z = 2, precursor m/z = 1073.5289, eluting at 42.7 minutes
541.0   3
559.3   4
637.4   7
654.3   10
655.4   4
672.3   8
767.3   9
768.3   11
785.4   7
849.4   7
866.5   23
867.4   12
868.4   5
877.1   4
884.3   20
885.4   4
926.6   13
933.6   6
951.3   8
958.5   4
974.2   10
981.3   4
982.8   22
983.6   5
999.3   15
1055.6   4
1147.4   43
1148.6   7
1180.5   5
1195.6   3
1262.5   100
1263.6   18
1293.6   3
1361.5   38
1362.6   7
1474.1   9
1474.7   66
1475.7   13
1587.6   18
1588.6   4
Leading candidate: TETNLILVDPVM[+15.9949]ADHGELY
How sure: very high, 99%
Lower-ranked matches: none found
Mods: oxidation on M12
Molecular formula: C94H148N22O33S
Monoisotopic mass: 2145.0300 Da
Precursor error: +6.2 ppm
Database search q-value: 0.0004
Neutral mass: 2145.043 Da
Termini: one end was not made by the enzyme
Assignments:
  541.0 b5-H2O
  559.3 b5
  654.3 b6-H2O
  672.3 b6
  767.3 b7-H2O
  768.3 b7-NH3
  785.4 b7
  866.5 b8-H2O
  884.3 b8
  885.4 b8 isotope
  926.6 b17 2+
  951.3 y8
  958.5 y17 2+
  981.3 b9-H2O
  982.8 b18 2+
  999.3 b9
  1147.4 y10
  1195.6 b11
  1262.5 y11
  1263.6 y11 isotope
  1361.5 y12
  1362.6 y12 isotope
  1474.7 y13
  1475.7 y13 isotope
  1587.6 y14
  1588.6 y14 isotope

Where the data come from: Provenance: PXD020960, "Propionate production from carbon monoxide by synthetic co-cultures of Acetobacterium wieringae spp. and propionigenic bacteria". The study's record names Acetobacterium wieringae and Anaerotignum neopropionicum DSM 3847. Recorded for this sample: strain: Acetobacterium wieringae strain JM + Anaerotignum neopropionicum DSM 3847; material: cell pellet; treatment: carbon monoxide with 20 mM acetate; medium: basal medium with 1 mM formate, 0.1 g/L yeast extract, 20 mM acetate, CO/N2/CO2 (50:30:20) headspace; time: day 15; extract: SDS lysate, in-gel trypsin digest; fraction: gel slice 2. The protease used was trypsin. Instrument used: LTQ Orbitrap. Fragmentation used: CID. The fragment scans are low resolution (about ±0.5 m/z).